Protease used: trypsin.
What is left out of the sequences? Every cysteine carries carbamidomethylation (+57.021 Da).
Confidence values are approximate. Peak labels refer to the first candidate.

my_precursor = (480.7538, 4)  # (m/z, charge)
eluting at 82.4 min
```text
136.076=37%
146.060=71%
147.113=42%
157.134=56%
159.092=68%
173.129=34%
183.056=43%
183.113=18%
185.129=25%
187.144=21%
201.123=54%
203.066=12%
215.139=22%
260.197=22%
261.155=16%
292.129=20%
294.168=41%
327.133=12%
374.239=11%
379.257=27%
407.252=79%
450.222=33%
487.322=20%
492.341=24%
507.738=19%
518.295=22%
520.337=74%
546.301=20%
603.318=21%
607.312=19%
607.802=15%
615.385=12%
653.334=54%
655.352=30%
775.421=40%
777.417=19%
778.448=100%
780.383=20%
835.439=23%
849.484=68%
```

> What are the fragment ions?
407.252 -> b3 | 520.337 -> b4 | 159.092 -> immonium W | 147.113 -> y1 | 294.168 -> b2 | 450.222 -> y8++ | 655.352 -> y6 | 379.257 -> a3 | 492.341 -> a4 | 835.439 -> y8-CH4SO | 518.295 -> y5 | 507.738 -> y9++ | 607.802 -> y11++

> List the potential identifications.
RHILWSIDPM[Oxidation]HGNTVK
Match confidence: very strong, 99%
Alternatives: n/a

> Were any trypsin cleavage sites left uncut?
After R1; 1 in total.

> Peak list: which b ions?
b2, b3 and b4.